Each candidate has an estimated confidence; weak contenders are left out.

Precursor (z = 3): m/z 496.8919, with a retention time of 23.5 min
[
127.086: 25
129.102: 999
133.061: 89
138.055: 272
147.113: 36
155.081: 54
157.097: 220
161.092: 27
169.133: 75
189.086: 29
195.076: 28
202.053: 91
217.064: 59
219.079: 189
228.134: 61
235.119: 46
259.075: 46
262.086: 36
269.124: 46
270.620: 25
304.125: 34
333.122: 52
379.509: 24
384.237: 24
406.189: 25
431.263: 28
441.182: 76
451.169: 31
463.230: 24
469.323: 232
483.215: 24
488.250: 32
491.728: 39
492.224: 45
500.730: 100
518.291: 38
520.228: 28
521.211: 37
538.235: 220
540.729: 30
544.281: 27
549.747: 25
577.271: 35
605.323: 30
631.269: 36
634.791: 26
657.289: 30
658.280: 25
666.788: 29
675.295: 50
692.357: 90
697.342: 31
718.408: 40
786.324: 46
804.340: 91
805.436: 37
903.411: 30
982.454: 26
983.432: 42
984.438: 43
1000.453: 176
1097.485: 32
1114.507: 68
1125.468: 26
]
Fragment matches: y1 133.061 | y4 304.125 | y5 441.182 | y6 538.235 | y7 675.295 | y8 804.340 | y9 903.411 | y10 1000.453 | y10++ 500.730 | y11 1114.507 | y12++ 631.269 | y13++ 666.788 | b2 157.097 | b3 228.134 | y6-NH3 521.211 | y7-NH3 658.280 | y8-H2O 786.324 | y10-H2O 982.454 | y10-NH3 983.432 | y10-H2O++ 491.728 | y10-NH3++ 492.224 | y11-NH3 1097.485 | y13-CH4SO++ 634.791 | a2 129.102 | internal-AM[+15.9949] 219.079 | internal-HP 235.119 | internal-M[+15.9949]N 262.086 | internal-AM[+15.9949]N 333.122 | internal-PVEH 463.230 | internal-PVEHPH 697.342 | y10-NH3 isotope 984.438
Sequences that fit: {"GVAM[+15.9949]NPVEHPHGGGN": "very high, 99%"}
Theoretical neutral mass: 1487.6576 Da
Precursor error: -2.5 ppm
Matched intensity: 64%
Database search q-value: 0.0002
Neutral mass: 1487.654 Da
Specificity: one end was not made by the enzyme

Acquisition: The biological source of the sample is Marchantia polymorpha. Digestion protease: trypsin. Fragmentation by HCD; spectra measured on Orbitrap Exploris 480.